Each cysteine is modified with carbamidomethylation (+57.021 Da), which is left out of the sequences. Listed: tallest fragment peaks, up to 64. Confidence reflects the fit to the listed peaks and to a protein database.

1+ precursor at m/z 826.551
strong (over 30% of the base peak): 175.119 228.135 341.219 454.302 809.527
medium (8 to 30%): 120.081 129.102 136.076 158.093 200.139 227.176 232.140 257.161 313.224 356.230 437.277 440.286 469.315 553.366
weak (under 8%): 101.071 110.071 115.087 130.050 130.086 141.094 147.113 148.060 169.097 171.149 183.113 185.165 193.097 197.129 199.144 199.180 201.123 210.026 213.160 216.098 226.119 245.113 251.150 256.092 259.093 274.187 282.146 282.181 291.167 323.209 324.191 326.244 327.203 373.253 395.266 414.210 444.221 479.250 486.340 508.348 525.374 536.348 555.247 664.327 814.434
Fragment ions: 171.15 (int. VV-CO); 175.12 (y1); 185.17 (int. LV-CO); 199.14 (int. VV); 199.18 (int. LI-CO); 200.14 (a2); 213.16 (int. LV); 227.18 (int. LI); 228.14 (b2); 274.19 (y2); 313.22 (a3); 326.24 (int. ILV); 341.22 (b3); 373.25 (y3); 437.28 (b4-NH3); 454.30 (b4); 469.32 (y4-NH3); 486.34 (y4); 525.37 (a5); 536.35 (b5-NH3); 553.37 (b5); 809.53 (parent-NH3)
First choice: NLILVVR (confidence 0.98)
Formula: C38H71N11O9
Calculated mass: 825.5436 Da
Intensity explained: 67%
Bond coverage: 5 of 6
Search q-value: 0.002

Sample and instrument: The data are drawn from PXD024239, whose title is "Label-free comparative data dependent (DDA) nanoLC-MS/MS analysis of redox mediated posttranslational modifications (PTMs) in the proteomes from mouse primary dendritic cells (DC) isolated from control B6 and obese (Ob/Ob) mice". Sampled organism(s): Mus musculus. Digestion protease: trypsin. For these measurements the instrument was Q Exactive HF.